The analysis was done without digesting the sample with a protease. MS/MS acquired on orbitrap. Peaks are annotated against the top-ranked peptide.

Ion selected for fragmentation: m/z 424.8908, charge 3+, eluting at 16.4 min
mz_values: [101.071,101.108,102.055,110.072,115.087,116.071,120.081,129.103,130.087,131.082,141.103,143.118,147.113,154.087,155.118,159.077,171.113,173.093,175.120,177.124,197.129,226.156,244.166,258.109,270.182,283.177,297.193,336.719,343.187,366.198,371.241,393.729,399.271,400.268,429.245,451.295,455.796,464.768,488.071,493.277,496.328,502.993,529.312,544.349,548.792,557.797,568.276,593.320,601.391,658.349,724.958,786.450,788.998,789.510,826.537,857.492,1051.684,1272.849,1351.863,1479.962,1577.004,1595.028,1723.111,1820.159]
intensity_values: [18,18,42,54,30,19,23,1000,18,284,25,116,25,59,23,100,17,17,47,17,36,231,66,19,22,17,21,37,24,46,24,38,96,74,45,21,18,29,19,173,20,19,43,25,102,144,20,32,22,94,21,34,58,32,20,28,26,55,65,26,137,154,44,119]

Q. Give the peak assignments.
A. 101.108 (imm K), 102.055 (imm E), 131.082 (a2+), 159.077 (b2+), 175.120 (y1+), 258.109 (internal AEG), 393.729 (y6++), 400.268 (y3+), 429.245 (y7++), 464.768 (y8++), 493.277 (y9++), 529.312 (y4+), 548.792 (y10-H2O++), 557.797 (y10++), 593.320 (y11++), 658.349 (y5+), 786.450 (y6+), 857.492 (y7+)

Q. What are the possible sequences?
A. SAEGAAKEEPKR, secure, 99%

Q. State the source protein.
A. Non-histone chromosomal protein HMG-14 (HMGN1, P05114), residues 8 to 19.

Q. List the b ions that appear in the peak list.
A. b2.